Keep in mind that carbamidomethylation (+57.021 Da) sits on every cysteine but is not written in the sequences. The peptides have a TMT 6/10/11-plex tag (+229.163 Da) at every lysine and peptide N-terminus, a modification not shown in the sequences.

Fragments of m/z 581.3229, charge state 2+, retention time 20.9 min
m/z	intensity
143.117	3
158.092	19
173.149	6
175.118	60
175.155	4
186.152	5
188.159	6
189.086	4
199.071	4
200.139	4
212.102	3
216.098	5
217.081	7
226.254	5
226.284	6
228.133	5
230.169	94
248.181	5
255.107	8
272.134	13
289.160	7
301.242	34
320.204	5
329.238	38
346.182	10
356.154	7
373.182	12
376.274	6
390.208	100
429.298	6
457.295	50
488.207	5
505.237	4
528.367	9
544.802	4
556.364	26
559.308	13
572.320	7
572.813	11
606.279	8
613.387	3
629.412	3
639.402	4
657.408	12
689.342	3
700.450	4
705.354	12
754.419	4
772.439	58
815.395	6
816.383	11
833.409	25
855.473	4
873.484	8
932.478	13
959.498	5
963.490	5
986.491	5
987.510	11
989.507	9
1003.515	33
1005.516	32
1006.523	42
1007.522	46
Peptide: VQVTDTNR
Estimated confidence: very strong, 99%
Also possible: n/a
Mods: only the fixed ones
Elemental formula: C45[13C]4H85N14[15N]O17
Precursor mass error: -3.4 ppm
Matched intensity: 69%
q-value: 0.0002
Source protein: Exocyst complex component 6 (EXOC6, Q8TAG9)
Observed mass: 1160.631 Da
Order not fixed by the main ion series: none
Peaks accounted for:
158.092 → y1-NH3
175.118 → y1
189.086 → int(TD-CO)
199.071 → int(TD-H2O)
200.139 → int(QV-CO)
216.098 → int(TN)
217.081 → int(TD)
228.133 → int(QV)
230.169 → intact tag
272.134 → y2-NH3
289.160 → y2
301.242 → a1
329.238 → b1
373.182 → y3-NH3
390.208 → y3
429.298 → a2
457.295 → b2
488.207 → y4-NH3
505.237 → y4
528.367 → a3
556.364 → b3
572.320 → precursor-H2O++
572.813 → precursor-NH3++
606.279 → y5
629.412 → a4
639.402 → b4-H2O
657.408 → b4
705.354 → y6
754.419 → b5-H2O
772.439 → b5
815.395 → y7-H2O
816.383 → y7-NH3
833.409 → y7
855.473 → b6-H2O
873.484 → b6

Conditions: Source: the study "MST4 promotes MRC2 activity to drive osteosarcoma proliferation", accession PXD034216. Sample from Homo sapiens. Conditions of this sample: strain: SaOS-2; material: osteosarcoma cells; tmt mix: MST4 overexpression and empty vector control, three replicates each. Proteolytic enzyme: trypsin. Setup: Orbitrap Fusion, HCD.